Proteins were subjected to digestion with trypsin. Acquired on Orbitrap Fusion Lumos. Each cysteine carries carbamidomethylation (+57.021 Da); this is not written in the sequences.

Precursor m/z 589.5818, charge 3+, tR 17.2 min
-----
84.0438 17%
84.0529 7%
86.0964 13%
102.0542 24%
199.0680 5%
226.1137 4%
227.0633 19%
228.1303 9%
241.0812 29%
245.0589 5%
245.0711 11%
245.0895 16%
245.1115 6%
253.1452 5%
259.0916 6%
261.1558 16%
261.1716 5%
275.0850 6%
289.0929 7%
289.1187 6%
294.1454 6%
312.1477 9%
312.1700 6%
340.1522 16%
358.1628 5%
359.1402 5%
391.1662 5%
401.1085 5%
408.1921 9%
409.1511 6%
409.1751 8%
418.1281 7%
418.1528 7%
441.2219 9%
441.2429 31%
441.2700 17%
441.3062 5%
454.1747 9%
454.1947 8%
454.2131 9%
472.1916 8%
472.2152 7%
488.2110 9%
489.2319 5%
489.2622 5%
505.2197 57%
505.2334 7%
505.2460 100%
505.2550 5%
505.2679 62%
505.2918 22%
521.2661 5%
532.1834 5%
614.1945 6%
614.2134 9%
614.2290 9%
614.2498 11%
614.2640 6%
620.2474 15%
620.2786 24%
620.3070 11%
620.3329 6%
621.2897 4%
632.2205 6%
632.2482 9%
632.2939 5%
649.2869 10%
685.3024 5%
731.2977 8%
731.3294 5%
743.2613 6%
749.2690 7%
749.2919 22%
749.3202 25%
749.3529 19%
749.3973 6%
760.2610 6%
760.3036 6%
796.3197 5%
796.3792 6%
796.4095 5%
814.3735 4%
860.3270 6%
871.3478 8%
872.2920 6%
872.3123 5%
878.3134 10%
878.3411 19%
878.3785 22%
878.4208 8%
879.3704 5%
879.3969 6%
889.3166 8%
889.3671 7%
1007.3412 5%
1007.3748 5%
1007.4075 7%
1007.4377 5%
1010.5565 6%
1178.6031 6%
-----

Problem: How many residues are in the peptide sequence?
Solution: Length: 14 residues.

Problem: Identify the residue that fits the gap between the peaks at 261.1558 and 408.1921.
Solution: The two peaks differ by 147.0363; this matches methionine (M) with oxidation, residue mass 147.0354.

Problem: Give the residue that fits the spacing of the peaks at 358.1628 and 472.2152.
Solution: The distance between the peaks is 114.0524, which fits the residue mass of asparagine (N), 114.0429.

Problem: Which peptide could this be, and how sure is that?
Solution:
#1 EDLNCQEEEDPM(+15.99)NK	99%

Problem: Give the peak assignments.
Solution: 84.0438 = imm(E-H2O); 86.0964 = imm(L/I); 102.0542 = a1; 227.0633 = b2-H2O; 245.0711 = b2; 261.1558 = y2; 340.1522 = b3-H2O; 358.1628 = b3; 359.1402 = int. PM(+15.99)N; 391.1662 = y3-NH3; 408.1921 = y3; 441.2429 = y4-CH4SO; 454.1947 = b4-H2O; 472.2152 = b4; 488.2110 = y4-NH3; 505.2460 = y4; 532.1834 = int. NCQE; 614.2290 = b5-H2O; 620.2786 = y5; 621.2897 = y5 isotope; 632.2482 = b5; 731.2977 = y6-H2O; 743.2613 = b6-NH3; 749.3202 = y6; 760.3036 = b6; 814.3735 = y7-CH4SO; 860.3270 = y7-H2O; 871.3478 = b7-H2O; 872.3123 = b7-NH3; 878.3411 = y7; 889.3166 = b7; 1007.4075 = y8